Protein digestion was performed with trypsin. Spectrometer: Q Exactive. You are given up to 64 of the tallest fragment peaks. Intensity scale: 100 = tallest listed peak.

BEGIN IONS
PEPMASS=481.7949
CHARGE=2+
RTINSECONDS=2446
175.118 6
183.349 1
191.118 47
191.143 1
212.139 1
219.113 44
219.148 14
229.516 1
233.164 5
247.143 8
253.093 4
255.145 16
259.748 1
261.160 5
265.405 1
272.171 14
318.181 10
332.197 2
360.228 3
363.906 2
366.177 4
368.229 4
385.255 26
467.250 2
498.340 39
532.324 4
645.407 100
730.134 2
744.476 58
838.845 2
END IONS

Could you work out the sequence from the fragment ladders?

Since the precursor at m/z 481.7949 has charge 2+, its neutral mass is 961.575 Da.

Start at 19.018 (water plus a proton) and follow the y series from the C-terminus:
y1 175.118: +156.100 = R
y2 272.171: +97.053 = P
y3 385.255: +113.084 = L/I
y4 498.340: +113.085 = L/I
y5 645.407: +147.067 = F
y6 744.476: +99.069 = V
The last y ion falls 218.11 short of MH+, which corresponds to perhaps A + F (order unknown)

b series | from N-terminus | start H+ (1.007):
b2 219.113: +218.106 = perhaps A + F (order unknown)
b3 318.181: +99.068 = V

These singly charged ions give only part of the sequence: <218.106>VFLLPR. Leu and Ile weigh the same, so both are written L.

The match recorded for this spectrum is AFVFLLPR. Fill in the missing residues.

AF accounts for the 218.106 gap (calc. 218.106).
Peptide mass: 961.575 Da (calculated).

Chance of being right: 99%
Labelled peaks: 645.41 (y5), 744.48 (y6), 191.12 (a2), 219.11 (b2), 498.34 (y4), 385.26 (y3), 255.15 (y2-NH3), 219.15 (int(FV-CO)), 272.17 (y2), 318.18 (b3), 247.14 (int(FV)), 175.12 (y1), 261.16 (int(FL)), 233.16 (int(FL-CO)), 368.23 (y3-NH3), 360.23 (int(VFL))